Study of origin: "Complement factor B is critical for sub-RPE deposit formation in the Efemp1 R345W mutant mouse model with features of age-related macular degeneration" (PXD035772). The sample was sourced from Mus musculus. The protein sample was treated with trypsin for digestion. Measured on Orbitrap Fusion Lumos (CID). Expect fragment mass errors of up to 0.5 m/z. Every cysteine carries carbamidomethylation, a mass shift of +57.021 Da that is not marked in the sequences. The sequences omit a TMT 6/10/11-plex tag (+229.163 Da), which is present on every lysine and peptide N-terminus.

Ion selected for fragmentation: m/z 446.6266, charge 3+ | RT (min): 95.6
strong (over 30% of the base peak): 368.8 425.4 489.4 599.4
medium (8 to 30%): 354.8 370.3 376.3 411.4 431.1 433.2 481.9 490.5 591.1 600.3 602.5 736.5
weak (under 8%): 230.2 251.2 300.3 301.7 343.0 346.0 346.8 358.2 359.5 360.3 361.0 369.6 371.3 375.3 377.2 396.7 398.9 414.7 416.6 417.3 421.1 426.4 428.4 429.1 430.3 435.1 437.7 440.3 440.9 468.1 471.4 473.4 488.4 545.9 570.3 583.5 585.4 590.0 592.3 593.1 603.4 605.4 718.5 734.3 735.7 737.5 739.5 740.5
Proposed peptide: QLQHLLK
Chance of being right: 0.99
Mods: only the fixed ones
Formula: C56[13C]8H110N14[15N]2O14
Precursor error: -1.3 ppm
Protein match: Inositol 1,4,5-trisphosphate-gated calcium channel ITPR3 (Itpr3, P70227)
Order not fixed by the main ion series: Q1-Q3
Assignments: 368.8 is b4++, 370.3 is y4++, 376.3 is y1, 377.2 is y1 iso1, 425.4 is b5++, 481.9 is b6++, 489.4 is y2, 490.5 is y2 iso1, 599.4 is b3, 600.3 is b3 iso1, 602.5 is y3, 603.4 is y3 iso1, 736.5 is b4, 737.5 is b4 iso1